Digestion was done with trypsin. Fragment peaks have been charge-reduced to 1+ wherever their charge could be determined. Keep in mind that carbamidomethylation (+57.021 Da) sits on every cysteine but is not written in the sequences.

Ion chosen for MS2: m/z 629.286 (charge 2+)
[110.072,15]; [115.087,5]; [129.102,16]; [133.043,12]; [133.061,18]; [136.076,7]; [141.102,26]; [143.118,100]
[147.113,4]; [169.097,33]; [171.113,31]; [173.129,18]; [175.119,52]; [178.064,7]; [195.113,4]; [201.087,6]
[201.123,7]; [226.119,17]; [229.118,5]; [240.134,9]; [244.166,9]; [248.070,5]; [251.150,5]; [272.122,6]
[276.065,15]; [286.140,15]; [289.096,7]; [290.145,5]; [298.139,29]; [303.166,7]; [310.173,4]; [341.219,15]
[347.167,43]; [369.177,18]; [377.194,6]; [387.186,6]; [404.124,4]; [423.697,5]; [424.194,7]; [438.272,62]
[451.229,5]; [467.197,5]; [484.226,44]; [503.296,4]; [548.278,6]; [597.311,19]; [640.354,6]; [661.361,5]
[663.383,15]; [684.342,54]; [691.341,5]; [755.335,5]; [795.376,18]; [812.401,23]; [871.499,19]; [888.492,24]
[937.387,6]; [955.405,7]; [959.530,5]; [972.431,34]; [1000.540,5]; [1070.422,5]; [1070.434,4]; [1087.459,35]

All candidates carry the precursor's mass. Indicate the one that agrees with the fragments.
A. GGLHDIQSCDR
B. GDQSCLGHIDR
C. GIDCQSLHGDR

GIDCQSLHGDR, labeled C.

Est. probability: 99%
What each peak is:
110.072 → immonium H
133.043 → immonium C(cam)
143.118 → a(2)
171.113 → b(2)
173.129 → internal-SL-CO
175.119 → y(1)
201.123 → internal-SL
229.118 → internal-ID
248.070 → internal-DC-CO
251.150 → internal-LH
276.065 → internal-DC
286.140 → b(3)
289.096 → internal-CQ
290.145 → y(2)
347.167 → y(3)
404.124 → internal-DCQ
467.197 → y(4)-NH3
484.226 → y(4)
597.311 → y(5)
684.342 → y(6)
795.376 → y(7)-NH3
812.401 → y(7)
955.405 → y(8)-NH3
972.431 → y(8)
1070.434 → y(9)-NH3
1087.459 → y(9)